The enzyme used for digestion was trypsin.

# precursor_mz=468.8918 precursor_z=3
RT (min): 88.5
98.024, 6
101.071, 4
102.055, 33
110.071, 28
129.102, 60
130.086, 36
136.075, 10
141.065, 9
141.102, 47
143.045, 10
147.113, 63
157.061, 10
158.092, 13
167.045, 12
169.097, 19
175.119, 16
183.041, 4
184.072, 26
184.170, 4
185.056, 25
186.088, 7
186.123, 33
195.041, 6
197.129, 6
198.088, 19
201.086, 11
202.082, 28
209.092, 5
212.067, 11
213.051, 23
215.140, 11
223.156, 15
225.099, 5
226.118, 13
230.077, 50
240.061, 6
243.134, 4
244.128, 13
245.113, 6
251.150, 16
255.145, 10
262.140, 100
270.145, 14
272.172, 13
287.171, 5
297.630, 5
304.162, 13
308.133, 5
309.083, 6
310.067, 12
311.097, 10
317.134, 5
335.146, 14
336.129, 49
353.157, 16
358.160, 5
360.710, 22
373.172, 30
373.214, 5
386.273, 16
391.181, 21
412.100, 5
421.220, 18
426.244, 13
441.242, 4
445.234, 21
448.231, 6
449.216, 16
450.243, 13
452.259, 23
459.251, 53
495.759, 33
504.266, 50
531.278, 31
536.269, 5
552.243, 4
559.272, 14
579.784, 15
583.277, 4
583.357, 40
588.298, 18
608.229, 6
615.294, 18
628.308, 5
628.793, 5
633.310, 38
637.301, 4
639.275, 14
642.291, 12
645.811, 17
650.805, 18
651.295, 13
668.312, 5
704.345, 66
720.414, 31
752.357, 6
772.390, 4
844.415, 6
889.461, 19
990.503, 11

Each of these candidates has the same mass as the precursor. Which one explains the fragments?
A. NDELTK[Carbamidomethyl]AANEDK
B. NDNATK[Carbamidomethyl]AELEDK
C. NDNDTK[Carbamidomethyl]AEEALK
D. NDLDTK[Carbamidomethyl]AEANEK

B

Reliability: 0.90
Peak annotations: y1 at 147.11 | y2 at 262.14 | y3 at 391.18 | y4 at 504.27 | y5 at 633.31 | y6 at 704.35 | y7 at 889.46 | y7++ at 445.23 | y8 at 990.50 | y8++ at 495.76 | y9++ at 531.28 | y10++ at 588.30 | y11++ at 645.81 | b2 at 230.08 | y1-H2O at 129.10 | y1-NH3 at 130.09 | y2-H2O at 244.13 | y2-NH3 at 245.11 | y3-H2O at 373.17 | y5-H2O at 615.29 | y10-NH3++ at 579.78 | y11-NH3++ at 637.30 | b2-H2O at 212.07 | b2-NH3 at 213.05 | a2 at 202.08 | int. NA-CO at 158.09 | int. NA at 186.09 | int. AE at 201.09 | int. EL-CO at 215.14 | int. EL at 243.13 | int. TK[Carbamidomethyl] at 287.17 | int. LED at 358.16 | imm E at 102.06